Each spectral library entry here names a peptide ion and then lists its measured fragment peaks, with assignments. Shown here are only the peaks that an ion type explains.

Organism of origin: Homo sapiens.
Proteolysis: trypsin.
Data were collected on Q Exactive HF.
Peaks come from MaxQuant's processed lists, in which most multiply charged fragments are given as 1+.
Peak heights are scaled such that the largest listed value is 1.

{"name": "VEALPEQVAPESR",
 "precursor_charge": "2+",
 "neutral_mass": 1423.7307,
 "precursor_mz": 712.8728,
 "msms": [[175.118,0.08,"y1+"],[199.107,0.06,"int(PE-CO)"],[201.087,0.04,"int(EA)"],[201.124,0.11,"a2+"],[227.102,0.07,"int(PE)"],[229.118,0.47,"b2+"],[262.152,0.09,"y2+"],[300.155,0.42,"b3+"],[355.160,0.14,"int(PEQ)"],[471.219,0.05,"y4-NH3+"],[488.249,0.10,"y4+"],[559.285,0.17,"y5+"],[658.351,0.09,"y6+"],[769.392,0.03,"y7-NH3+"],[786.408,0.15,"y7+"],[915.452,0.08,"y8+"],[1012.506,1.00,"y9+"],[1125.599,0.06,"y10+"],[1196.617,0.04,"y11+"]]}
Est. probability: 0.99

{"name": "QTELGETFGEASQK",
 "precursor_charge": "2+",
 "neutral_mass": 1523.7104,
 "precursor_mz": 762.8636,
 "msms": [[147.113,0.41,"y1+"],[159.077,0.24,"int(AS)"],[187.070,0.31,"int(GE)"],[212.102,0.55,"b2-H2O+"],[230.114,0.54,"b2+"],[258.143,0.33,"y2-NH3+"],[341.145,0.56,"b3-H2O+"],[342.128,0.32,"b3-NH3+"],[362.202,0.40,"y3+"],[433.240,0.66,"y4+"],[619.303,1.00,"y6+"],[766.370,0.46,"y7+"],[867.421,0.52,"y8+"],[1053.489,0.84,"y10+"],[1166.567,0.25,"y11+"]]}
Est. probability: 0.99